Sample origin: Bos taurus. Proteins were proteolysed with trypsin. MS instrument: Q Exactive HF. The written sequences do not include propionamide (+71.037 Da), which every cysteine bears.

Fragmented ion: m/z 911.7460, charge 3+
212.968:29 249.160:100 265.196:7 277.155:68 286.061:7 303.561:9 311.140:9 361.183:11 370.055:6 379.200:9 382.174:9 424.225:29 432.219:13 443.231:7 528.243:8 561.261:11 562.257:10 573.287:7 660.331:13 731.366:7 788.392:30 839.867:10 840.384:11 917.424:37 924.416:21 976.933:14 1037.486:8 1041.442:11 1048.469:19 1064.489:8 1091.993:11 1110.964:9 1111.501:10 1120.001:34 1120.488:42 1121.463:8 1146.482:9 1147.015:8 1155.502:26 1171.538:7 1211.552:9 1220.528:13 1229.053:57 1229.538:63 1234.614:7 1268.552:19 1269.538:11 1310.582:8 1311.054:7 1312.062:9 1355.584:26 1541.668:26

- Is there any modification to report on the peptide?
  Modifications to report: none.

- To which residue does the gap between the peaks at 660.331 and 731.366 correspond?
  The gap comes to 71.035. The residue that fits is alanine (A), residue mass 71.037.

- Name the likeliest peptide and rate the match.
  IYFAGTETATHWSGYMEGAVEAGER
Assignment confidence: 99%
Next best: nothing close

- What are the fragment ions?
  249.16 a2
277.16 b2
311.14 int. YF
361.18 y3
382.17 int. YFA
424.23 b3
432.22 y4
561.26 y5
660.33 y6
731.37 y7
788.39 y8
839.87 y15^2
917.42 y9
1037.49 b10-H2O
1048.47 y10
1110.96 y21-H2O^2
1120.00 y21^2
1146.48 y22-H2O^2
1147.02 y22-NH3^2
1155.50 y22^2
1211.55 y11
1220.53 y23-NH3^2
1229.05 y23^2
1268.55 y12
1310.58 y24^2
1355.58 y13
1541.67 y14